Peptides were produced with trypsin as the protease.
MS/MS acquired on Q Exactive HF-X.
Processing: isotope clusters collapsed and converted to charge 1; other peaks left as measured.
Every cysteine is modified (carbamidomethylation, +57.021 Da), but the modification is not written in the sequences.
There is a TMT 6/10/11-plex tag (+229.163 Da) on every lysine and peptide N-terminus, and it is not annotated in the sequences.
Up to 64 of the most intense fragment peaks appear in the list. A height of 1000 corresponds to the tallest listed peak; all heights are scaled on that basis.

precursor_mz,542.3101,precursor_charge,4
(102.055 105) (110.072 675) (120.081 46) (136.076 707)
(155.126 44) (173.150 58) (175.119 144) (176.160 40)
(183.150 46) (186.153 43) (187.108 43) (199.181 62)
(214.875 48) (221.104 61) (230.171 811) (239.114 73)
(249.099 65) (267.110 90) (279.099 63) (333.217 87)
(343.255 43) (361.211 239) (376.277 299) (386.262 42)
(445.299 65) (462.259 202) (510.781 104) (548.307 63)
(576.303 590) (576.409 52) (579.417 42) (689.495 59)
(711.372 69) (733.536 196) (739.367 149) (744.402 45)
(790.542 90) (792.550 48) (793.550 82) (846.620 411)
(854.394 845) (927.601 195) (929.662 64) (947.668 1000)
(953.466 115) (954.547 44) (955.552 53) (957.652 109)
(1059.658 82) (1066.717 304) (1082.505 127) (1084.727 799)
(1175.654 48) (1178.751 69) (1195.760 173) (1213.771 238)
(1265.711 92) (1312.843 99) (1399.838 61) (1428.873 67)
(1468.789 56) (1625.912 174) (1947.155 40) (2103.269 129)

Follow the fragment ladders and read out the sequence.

Precursor m/z 542.3101 at 4+ works out to 2165.211 Da neutral mass.

y series, read from the C-terminus, starting from water plus a proton (19.018):
y1 376.277: +357.259 = K(+229.16)
y2 733.536: +357.259 = K(+229.16)
y3 846.620: +113.084 = L/I
y4 947.668: +101.048 = T
y5 1084.727: +137.059 = H
y6 1213.771: +129.044 = E
y7 1312.843: +99.072 = V
Interval from the last y ion to the full peptide (MH+): 853.38 = residues left unassigned

b fragments, read from the N-terminus, starting with one proton (1.007):
b1 361.211: +360.204 = M with the terminal +229.16
b2 462.259: +101.048 = T
b3 576.303: +114.044 = N
b4 739.367: +163.064 = Y
b5 854.394: +115.027 = D
b6 953.466: +99.072 = V
b7 1082.505: +129.039 = E

MTNYDVEHTIKK is the matched peptide, and its calculated mass is 2165.212 Da. Telling L from I takes more than these masses.

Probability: 0.99
Peak labels:
376.277	y1
733.536	y2
846.620	y3
947.668	y4
1084.727	y5
1213.771	y6
1312.843	y7
361.211	b1
462.259	b2
576.303	b3
739.367	b4
854.394	b5
953.466	b6
1082.505	b7
929.662	y4-H2O
1066.717	y5-H2O
1195.760	y6-H2O
333.217	a1
548.307	a3
711.372	a4
221.104	int. HT-H2O
239.114	int. HT
249.099	int. EH-H2O
267.110	int. EH
279.099	int. YD
102.055	imm(E)
110.072	imm(H)
136.076	imm(Y)
230.171	whole tag